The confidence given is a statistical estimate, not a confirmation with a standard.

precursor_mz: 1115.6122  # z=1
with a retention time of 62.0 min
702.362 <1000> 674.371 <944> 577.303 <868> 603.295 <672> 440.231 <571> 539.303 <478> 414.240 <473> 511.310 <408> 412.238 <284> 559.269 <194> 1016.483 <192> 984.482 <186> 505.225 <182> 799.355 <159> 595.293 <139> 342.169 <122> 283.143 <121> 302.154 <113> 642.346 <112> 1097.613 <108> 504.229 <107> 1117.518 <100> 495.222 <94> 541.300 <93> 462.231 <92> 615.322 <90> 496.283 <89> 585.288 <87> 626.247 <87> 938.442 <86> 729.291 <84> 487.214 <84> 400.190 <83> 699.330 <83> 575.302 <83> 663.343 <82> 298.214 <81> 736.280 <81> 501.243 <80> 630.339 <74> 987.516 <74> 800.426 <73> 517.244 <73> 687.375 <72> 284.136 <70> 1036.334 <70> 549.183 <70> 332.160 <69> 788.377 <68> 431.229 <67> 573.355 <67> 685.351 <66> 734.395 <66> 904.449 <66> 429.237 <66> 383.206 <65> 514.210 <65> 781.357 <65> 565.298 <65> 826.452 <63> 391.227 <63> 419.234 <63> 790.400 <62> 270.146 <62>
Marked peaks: 283.143 int PAN, 332.160 int YPA, 383.206 b_3, 412.238 a_4, 414.240 y_4, 431.229 int VYPA, 440.231 b_4, 511.310 a_5, 539.303 b_5, 577.303 y_5, 603.295 int PWGVY, 674.371 a_6, 702.362 b_6, 984.482 b_9, 1016.483 y_9, 1097.613 prec-H2O
Rank 1: VPWGVYPANL - near certain, 99%
Modifications: none
Formula: C55H78N12O13
Error: +21.3 ppm
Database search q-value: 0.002
Protein's organism: Homo sapiens
Measured neutral mass: 1114.605 Da
Stretches of unproven order: P2-W3, P7-N9

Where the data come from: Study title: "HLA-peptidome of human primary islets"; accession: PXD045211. Organism of origin: Homo sapiens. Which protease was used? None; the peptides were measured undigested. Source instrument: timsTOF SCP.